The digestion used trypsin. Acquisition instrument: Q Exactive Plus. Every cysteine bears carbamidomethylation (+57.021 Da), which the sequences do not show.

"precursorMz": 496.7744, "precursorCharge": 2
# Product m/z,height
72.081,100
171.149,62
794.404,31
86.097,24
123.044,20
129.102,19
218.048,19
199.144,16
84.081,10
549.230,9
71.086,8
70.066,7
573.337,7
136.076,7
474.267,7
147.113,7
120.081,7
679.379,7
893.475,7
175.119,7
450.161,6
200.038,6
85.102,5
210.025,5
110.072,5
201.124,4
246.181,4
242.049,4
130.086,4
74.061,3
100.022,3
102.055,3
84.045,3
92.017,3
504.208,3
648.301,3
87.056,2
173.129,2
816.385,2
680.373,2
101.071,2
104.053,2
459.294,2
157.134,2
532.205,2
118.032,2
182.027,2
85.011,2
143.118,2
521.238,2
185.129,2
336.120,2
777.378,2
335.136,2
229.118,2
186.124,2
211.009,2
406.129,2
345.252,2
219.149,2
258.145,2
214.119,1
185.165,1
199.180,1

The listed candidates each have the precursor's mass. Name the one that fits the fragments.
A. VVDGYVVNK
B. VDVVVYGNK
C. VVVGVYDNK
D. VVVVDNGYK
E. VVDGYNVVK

Select E (VVDGYNVVK). The number of matched b and y ions is 6 for A, 3 for B, 4 for C, 4 for D and 9 for E.

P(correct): 99%
Fragment annotation:
72.08	V immonium
84.08	K-NH3 immonium
87.06	N immonium
129.10	y1-H2O
130.09	y1-NH3
136.08	Y immonium
147.11	y1
171.15	a2
186.12	NV-CO internal
199.14	b2
214.12	NV internal
246.18	y2
335.14	GYN internal
336.12	DGY internal
345.25	y3
450.16	DGYN internal
459.29	y4
648.30	b6
679.38	y6
777.38	y7-NH3
794.40	y7
893.48	y8